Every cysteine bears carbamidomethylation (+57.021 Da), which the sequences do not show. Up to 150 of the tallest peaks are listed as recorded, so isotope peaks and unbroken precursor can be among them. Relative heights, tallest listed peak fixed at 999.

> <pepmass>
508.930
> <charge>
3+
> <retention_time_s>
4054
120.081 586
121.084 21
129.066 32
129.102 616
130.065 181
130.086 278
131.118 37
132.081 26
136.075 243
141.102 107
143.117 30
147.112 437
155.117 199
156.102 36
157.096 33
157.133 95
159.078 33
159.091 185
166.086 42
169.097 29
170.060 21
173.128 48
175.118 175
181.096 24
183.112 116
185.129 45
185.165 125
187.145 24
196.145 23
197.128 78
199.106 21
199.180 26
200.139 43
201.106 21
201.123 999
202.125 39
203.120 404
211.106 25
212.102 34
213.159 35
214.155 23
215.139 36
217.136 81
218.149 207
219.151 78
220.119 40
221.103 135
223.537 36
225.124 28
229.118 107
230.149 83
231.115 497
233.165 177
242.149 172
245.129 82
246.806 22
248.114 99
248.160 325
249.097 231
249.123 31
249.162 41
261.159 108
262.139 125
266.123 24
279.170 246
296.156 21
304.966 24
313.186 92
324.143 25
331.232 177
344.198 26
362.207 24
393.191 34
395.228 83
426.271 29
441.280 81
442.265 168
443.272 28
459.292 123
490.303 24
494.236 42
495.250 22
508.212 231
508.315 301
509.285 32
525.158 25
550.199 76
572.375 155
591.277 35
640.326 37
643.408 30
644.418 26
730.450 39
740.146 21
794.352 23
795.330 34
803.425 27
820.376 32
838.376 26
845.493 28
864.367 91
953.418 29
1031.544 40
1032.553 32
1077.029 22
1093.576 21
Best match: DLQHWDSALQLAK 99%
Elemental formula: C68H105N19O21
Calculated mass: 1523.7732 Da
Explained intensity: 39%
Bonds covered: 9 of 12
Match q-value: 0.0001
Protein match: WD repeat-containing protein 19 (Wdr19, Q3UGF1)
Protein's organism: Mus musculus
Order taken from the database: D1-L2, Q3-H4, W5-D6
Peaks accounted for:
147.112  y1
218.149  y2
331.232  y3
459.292  y4
230.149  y4^2+
572.375  y5
643.408  y6
730.450  y7
1031.544  y9
229.118  b2
494.236  b4
795.330  b6
953.418  b8
129.102  y1-H2O
130.086  y1-NH3
200.139  y2-H2O
441.280  y4-H2O
442.265  y4-NH3
640.326  y11-NH3^2+
211.106  b2-H2O
864.367  b7-H2O
201.123  a2
313.186  ALQ internal
426.271  ALQL internal
159.091  immonium W
202.125  a2 M+1
219.151  y2 M+1
443.272  y4-NH3 M+1
1032.553  y9 M+1

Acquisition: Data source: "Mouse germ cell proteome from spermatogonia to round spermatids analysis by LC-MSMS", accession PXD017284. Sample origin: Mus musculus. Recorded for this sample: material: male germ cells; fraction: fraction 3. Digestion was done with trypsin. Run on Q Exactive HF, fragmented with HCD.